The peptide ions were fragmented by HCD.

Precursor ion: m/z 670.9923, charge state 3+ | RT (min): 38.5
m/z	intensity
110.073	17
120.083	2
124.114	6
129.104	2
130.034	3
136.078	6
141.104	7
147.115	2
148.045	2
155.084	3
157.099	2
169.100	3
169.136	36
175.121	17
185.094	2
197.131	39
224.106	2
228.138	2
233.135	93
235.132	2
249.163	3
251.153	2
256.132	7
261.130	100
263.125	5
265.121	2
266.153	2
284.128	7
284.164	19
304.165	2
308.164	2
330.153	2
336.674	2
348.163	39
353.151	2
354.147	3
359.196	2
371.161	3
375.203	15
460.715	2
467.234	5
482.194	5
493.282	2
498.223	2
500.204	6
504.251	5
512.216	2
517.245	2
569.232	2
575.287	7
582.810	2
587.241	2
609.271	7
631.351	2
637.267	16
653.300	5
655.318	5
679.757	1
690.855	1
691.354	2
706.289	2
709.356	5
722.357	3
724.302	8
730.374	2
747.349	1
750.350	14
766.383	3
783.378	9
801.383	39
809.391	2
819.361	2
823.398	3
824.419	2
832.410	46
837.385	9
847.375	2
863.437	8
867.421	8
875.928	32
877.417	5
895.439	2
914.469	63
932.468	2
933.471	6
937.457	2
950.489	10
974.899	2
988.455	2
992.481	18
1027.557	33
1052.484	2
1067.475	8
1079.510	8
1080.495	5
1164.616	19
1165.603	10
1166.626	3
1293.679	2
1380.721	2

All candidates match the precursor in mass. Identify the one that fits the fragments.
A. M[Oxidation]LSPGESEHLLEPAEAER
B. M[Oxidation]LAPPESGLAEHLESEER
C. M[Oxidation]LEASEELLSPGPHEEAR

Candidate A. Looking at matched b and y ions, we get 16 for A, 6 for B and 6 for C.

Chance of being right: 99%
Identified fragments: 175.121 (y1); 304.165 (y2); 375.203 (y3); 504.251 (y4); 575.287 (y5); 336.674 (y6^2); 801.383 (y7); 914.469 (y8); 1027.557 (y9); 1164.616 (y10); 582.810 (y10^2); 690.855 (y12^2); 832.410 (y15^2); 875.928 (y16^2); 932.468 (y17^2); 261.130 (b2); 348.163 (b3); 655.318 (y6-NH3); 783.378 (y7-H2O); 823.398 (y15-H2O^2); 867.421 (y16-NH3^2); 197.131 (b2-CH4SO); 284.164 (b3-CH4SO); 330.153 (b3-H2O); 233.135 (a2); 141.104 (internal PA-CO); 155.084 (internal PG); 157.099 (internal SP-CO); 169.100 (internal PA); 185.094 (internal SP); 251.153 (internal HL); 284.128 (internal PGE); 354.147 (internal SEH); 371.161 (internal SPGE); 467.234 (internal SEHL); 493.282 (internal EHLL); 498.223 (internal PAEAE); 500.204 (internal PGESE); 637.267 (internal PGESEH); 110.073 (imm H); 691.354 (y12^2 13C)